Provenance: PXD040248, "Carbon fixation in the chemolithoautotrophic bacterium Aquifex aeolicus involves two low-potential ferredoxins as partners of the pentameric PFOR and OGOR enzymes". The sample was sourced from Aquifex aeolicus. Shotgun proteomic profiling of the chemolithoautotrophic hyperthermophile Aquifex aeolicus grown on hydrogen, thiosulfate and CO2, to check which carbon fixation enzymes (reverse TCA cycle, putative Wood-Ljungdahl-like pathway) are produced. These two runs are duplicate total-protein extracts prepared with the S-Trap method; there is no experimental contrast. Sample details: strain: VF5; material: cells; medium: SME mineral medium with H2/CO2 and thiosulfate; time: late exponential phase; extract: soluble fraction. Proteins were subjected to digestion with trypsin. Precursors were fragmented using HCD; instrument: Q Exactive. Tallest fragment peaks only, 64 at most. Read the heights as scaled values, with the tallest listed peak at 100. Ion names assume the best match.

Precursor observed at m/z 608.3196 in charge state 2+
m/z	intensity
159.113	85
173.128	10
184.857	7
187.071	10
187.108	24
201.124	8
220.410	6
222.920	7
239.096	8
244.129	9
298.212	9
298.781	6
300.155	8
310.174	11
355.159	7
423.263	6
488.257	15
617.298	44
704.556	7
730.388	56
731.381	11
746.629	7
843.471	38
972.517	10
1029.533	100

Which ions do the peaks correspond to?
mz,ion
488.257,y4+
617.298,y5+
730.388,y6+
843.471,y7+
972.517,y8+
1029.533,y9+
187.108,b2+
244.129,b3+
355.159,b4-H2O+
159.113,a2+
187.071,internal GE
300.155,internal GEL

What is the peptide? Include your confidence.
SVGELLENQAR, probability 0.99